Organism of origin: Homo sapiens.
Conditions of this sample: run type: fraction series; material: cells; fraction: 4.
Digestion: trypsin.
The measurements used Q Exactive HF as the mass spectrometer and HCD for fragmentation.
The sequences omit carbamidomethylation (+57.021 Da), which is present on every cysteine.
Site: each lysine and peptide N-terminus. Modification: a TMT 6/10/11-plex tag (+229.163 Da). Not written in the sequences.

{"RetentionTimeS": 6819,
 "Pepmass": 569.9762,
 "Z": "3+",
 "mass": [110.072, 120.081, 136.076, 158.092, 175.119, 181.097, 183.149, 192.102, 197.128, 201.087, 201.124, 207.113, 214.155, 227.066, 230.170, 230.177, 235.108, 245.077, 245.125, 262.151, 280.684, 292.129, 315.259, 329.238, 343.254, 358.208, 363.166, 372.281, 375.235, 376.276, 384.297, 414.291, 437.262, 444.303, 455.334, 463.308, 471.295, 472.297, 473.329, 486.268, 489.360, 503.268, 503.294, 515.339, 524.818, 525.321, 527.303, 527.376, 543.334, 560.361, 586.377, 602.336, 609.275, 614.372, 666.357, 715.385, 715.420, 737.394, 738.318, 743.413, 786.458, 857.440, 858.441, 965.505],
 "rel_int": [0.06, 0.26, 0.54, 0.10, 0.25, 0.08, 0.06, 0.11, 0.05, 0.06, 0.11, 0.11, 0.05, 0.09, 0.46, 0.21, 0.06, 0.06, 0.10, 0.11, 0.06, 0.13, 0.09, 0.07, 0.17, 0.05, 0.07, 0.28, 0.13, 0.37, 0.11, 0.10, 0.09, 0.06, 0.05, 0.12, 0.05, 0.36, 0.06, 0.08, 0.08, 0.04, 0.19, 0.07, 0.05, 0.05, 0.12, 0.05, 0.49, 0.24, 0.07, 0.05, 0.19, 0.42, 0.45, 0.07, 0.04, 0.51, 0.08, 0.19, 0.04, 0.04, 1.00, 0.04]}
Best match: LEAAEDIAYQLSR 99%
Monoisotopic mass: 1706.9042 Da
Matched intensity: 67%
Cleavages seen: 12 of 12
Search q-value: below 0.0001
Species: Homo sapiens
Peak assignments: {"y1 +R": 175.119, "y2 +S": 262.151, "y3 +L": 375.235, "y4 +Q": 503.294, "y5 +Y": 666.357, "y6 +A": 737.394, "y8 +DI": 965.505, "b1 +L": 343.254, "b2 +E": 472.297, "b3 +A": 543.334, "b4 +A": 614.372, "b5 +E": 743.413, "b6 +D": 858.441, "y1-NH3": 158.092, "y2-NH3": 245.125, "y3-NH3": 358.208, "y4-NH3": 486.268, "b3-H2O": 525.321, "a1": 315.259, "a2": 444.303, "a3": 515.339, "a4": 586.377, "a5": 715.420, "internal EA": 201.087, "internal LS": 201.124, "internal AY-CO": 207.113, "internal ED-H2O": 227.066, "internal AY": 235.108, "internal ED": 245.077, "internal YQ": 292.129, "internal AYQ": 363.166, "imm(Y)": 136.076, "cleaved tag": 230.170}